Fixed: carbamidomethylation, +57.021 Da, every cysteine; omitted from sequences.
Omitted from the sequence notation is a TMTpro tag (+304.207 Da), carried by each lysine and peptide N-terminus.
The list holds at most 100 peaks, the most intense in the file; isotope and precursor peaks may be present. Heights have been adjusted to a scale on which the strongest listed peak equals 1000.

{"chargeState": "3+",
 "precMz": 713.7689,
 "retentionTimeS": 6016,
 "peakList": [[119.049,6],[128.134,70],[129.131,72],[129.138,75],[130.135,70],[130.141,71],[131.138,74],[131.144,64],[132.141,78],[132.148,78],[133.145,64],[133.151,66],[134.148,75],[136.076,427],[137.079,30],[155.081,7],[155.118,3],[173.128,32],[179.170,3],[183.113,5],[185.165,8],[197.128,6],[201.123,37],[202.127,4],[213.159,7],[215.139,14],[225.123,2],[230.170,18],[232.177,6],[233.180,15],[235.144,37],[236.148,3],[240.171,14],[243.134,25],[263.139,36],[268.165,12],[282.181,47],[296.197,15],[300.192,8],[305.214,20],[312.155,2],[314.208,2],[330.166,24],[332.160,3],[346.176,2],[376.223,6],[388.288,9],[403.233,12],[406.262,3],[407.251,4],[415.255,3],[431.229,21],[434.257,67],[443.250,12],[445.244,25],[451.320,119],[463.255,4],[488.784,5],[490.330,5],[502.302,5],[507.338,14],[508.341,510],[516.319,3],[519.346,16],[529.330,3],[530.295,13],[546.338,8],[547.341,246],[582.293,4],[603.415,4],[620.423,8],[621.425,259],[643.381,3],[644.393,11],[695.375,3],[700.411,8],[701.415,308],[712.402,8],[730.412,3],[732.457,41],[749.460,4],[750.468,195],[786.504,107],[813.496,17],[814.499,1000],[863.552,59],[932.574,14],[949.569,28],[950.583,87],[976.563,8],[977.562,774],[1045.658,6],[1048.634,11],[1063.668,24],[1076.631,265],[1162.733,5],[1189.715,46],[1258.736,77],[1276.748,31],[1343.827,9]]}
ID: EIPGIYVLSLEIGK, probability 99%
Elemental formula: C88[13C]14H169N17[15N]4O27 | Calculated mass: 2138.2848 Da | Error: +0.0 ppm | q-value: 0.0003 | From protein: Palmitoyl-protein thioesterase 1 (Ppt1, P45479) | Protein positions: 61-74 | Taxon: Rattus norvegicus | Order not fixed by the main ion series: none
Annotated peaks: y1 at 451.320 | y2 at 508.341 | y3 at 621.425 | y4 at 750.468 | y5 at 863.552 | y6 at 950.583 | y7 at 1063.668 | y8 at 1162.733 | b1 at 434.257 | b2 at 547.341 | b3 at 644.393 | b4 at 701.415 | b5 at 814.499 | b6 at 977.562 | b7 at 1076.631 | b8 at 1189.715 | b9 at 1276.748 | y2-H2O at 490.330 | y3-H2O at 603.415 | y4-H2O at 732.457 | y6-H2O at 932.574 | y7-H2O at 1045.658 | b2-H2O at 529.330 | b9-H2O at 1258.736 | a1 at 406.262 | a2 at 519.346 | a5 at 786.504 | a6 at 949.569 | a7 at 1048.634 | int. PG at 155.081 | int. LS-CO at 173.128 | int. LS-H2O at 183.113 | int. VL-CO at 185.165 | int. LS at 201.123 | int. VL at 213.159 | int. LE-CO at 215.139 | int. LE-H2O at 225.123 | int. YV-CO at 235.144 | int. LE at 243.134 | int. YV at 263.139 | int. IPG at 268.165 | int. VLS-H2O at 282.181 | int. LSL-H2O at 296.197 | int. VLS at 300.192 | int. SLE-H2O at 312.155 | int. LSL at 314.208 | int. SLE at 330.166 | int. IYV at 376.223 | int. PGIY at 431.229 | int. LSLE at 443.250 | int. YVLS at 463.255 | int. PGIYV at 530.295 | int. PGIYVL at 643.381 | immonium Y at 136.076 | whole tag at 305.214 | reporter at 128.134 | reporter at 129.131 | reporter at 129.138 | reporter at 130.135 | reporter at 130.141 | reporter at 131.138 | reporter at 131.144 | reporter at 132.141 | reporter at 132.148 | reporter at 133.145 | reporter at 133.151 | reporter at 134.148 | immonium Y isotope at 137.079 | int. LS isotope at 202.127 | int. YV-CO isotope at 236.148

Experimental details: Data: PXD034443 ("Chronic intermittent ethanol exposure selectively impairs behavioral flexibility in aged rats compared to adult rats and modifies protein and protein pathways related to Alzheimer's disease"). The sample under study is from Rattus norvegicus. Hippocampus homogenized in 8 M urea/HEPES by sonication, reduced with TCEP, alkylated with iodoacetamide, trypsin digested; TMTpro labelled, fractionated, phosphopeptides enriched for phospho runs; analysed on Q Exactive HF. Conditions of this sample: material: hippocampus; time: aged (70 weeks old at start); tmt mix: ethanol gavage and water gavage rats; fraction: 13. Enzyme: trypsin. Measured on Q Exactive HF.